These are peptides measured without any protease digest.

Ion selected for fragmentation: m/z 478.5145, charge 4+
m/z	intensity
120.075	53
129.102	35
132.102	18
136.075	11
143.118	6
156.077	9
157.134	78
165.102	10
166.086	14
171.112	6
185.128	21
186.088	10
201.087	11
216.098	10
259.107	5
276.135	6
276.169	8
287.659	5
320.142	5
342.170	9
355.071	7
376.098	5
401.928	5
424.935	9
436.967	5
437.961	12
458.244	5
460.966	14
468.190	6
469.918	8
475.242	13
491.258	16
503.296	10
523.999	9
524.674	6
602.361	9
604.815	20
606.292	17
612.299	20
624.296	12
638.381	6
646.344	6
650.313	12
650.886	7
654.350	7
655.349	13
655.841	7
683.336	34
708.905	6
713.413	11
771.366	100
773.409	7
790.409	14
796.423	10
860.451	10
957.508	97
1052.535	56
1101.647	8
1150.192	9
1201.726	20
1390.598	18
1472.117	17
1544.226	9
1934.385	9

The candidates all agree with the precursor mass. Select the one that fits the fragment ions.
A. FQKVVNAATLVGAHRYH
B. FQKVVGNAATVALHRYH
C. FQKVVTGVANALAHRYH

C - FQKVVTGVANALAHRYH. Matched b and y ions: 9 for A, 8 for B and 13 for C.

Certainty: confident, 99%
Marked peaks: 1052.535 y9, 683.336 y5, 604.815 y11 2+, 612.299 y4, 491.258 y8 2+, 655.349 y12 2+, 475.242 y3, 136.075 Y immonium, 796.423 y6, 503.296 b4, 602.361 b5, 156.077 y1, 342.170 y5 2+, 646.344 y12-H2O 2+, 276.135 b2, 259.107 b2-NH3